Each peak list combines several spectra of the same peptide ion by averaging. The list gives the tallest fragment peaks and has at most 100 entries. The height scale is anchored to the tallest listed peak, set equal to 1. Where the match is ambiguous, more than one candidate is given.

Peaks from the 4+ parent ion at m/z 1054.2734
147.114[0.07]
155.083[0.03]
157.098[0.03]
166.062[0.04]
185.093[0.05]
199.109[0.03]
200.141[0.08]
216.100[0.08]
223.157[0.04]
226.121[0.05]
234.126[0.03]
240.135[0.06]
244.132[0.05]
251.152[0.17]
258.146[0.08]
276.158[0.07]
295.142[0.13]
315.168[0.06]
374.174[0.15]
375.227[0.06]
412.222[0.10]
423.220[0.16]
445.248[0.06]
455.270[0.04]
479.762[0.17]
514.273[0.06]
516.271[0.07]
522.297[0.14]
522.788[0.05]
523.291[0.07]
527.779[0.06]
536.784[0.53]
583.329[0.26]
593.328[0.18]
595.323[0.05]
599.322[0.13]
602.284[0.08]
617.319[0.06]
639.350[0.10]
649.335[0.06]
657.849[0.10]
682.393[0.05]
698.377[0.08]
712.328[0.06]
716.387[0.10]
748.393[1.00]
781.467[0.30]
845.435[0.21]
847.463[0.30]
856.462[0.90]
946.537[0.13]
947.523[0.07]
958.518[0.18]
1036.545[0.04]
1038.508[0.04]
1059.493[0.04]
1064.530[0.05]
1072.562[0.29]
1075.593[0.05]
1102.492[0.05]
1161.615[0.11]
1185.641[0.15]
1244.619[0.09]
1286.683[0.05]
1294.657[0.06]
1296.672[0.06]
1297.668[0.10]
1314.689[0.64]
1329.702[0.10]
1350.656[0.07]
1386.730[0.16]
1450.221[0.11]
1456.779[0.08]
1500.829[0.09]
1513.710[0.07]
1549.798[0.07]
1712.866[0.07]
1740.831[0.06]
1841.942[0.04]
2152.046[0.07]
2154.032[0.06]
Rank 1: LHGAHTVELNLEPSQVGN[+0.9840]EFAEKYYGPASQVVPEFVEK
P(correct): 98%
From protein: NAD-dependent protein deacylase (cobB, P75960) | Taxon: Escherichia coli
Peak assignments: 147.114 [y1], 276.158 [y2], 375.227 [y3], 522.297 [y4], 748.393 [y6], 847.463 [y7], 946.537 [y8], 1161.615 [y10], 1386.730 [y13], 1549.798 [y14], 1712.866 [y15], 251.152 [b2], 516.271 [b5], 617.319 [b6], 716.387 [b7], 845.435 [b8], 423.220 [b8^2], 958.518 [b9], 479.762 [b9^2], 1072.562 [b10], 536.784 [b10^2], 1185.641 [b11], 593.328 [b11^2], 1314.689 [b12], 657.849 [b12^2], 258.146 [y2-18], 698.377 [b7-18], 527.779 [b10-18^2], 1296.672 [b12-18], 1297.668 [b12-17], 649.335 [b12-17^2], 223.157 [a2], 1286.683 [a12], 155.083 [int GP], 157.098 [int VG], 185.093 [int PS], 216.100 [int SQ], 226.121 [int GPA], 315.168 [int SQV], 374.174 [int PEF], 412.222 [int PSQV], 602.284 [int PEFVE], 523.291 [y4 M+1]

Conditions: Derived from Escherichia coli. MS2 fragmentation method: HCD.